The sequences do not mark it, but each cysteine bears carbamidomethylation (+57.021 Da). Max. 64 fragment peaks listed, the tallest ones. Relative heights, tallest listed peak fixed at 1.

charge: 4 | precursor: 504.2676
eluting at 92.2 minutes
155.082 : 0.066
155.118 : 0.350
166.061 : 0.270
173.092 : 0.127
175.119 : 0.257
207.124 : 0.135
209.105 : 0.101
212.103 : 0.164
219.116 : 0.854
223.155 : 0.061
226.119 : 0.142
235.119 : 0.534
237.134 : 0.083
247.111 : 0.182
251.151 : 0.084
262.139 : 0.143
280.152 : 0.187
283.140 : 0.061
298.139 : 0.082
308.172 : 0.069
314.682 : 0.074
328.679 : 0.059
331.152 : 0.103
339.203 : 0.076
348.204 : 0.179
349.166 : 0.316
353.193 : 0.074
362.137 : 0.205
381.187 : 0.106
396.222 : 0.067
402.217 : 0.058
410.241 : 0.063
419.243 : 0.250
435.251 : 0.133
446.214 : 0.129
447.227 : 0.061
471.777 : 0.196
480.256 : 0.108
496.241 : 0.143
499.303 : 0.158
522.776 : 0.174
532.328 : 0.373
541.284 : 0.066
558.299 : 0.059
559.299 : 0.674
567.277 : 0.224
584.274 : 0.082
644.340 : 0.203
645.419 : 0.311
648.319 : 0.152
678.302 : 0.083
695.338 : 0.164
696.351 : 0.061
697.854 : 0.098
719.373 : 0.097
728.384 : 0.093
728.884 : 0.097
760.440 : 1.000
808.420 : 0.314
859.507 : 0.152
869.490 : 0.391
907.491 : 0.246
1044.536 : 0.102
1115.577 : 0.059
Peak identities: y2 +DK at 262.139; y3 +S at 349.166; y4 +F at 496.241; y5 +A at 567.277; y6 +Q at 695.338; y7 +L at 808.420; y8 +V at 907.491; y9 +H at 1044.536; y9(2+) at 522.776; y10 +A at 1115.577; y10(2+) at 558.299; y12(2+) +TA at 644.340; y14(2+) +PA at 728.384; b3 +LPH at 348.204; b5 +PN at 559.299; b5(2+) at 280.152; b6(2+) +P at 328.679; y6-NH3 at 678.302; y14-H2O(2+) at 719.373; b5-H2O at 541.284; int. NPA at 283.140; int. AHV at 308.172; int. TAAH at 381.187; int. PHPN at 446.214; y14(2+) M+1 at 728.884
Best hit: LPHPNPATAAHVLQAFSDK, probability 0.99
Modified residues: none
Monoisotopic mass: 2013.0432 Da
Error: -0.9 ppm
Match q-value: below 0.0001
From protein: Transposase IS1088 (tnpA, Q1LB62)
Residues: 212-230
Taxon: Cupriavidus metallidurans

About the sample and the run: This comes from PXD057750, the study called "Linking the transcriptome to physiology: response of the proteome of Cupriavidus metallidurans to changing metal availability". The sample material stems from Cupriavidus metallidurans CH34. Peptides were produced with trypsin as the protease. The instrument in this experiment was Orbitrap Exploris 480; ions were fragmented by HCD.